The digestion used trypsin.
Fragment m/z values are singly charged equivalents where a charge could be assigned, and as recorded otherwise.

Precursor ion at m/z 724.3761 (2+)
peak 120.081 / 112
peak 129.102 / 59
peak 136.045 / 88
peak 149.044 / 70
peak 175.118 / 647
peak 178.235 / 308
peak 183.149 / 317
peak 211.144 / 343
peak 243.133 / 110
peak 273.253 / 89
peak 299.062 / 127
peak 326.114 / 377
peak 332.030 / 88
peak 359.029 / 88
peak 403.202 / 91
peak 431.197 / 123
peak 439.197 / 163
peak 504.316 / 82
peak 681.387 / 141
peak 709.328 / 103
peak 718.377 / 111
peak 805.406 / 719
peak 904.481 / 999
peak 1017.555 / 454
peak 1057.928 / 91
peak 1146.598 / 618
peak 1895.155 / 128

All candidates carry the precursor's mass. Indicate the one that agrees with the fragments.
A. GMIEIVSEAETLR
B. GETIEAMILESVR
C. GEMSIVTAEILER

It is A, GMIEIVSEAETLR.

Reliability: 0.99
Annotated peaks: 175.12 [y1], 718.38 [y6], 805.41 [y7], 403.20 [y7(2+)], 904.48 [y8], 1017.56 [y9], 1146.60 [y10], 431.20 [b4], 243.13 [int. IE]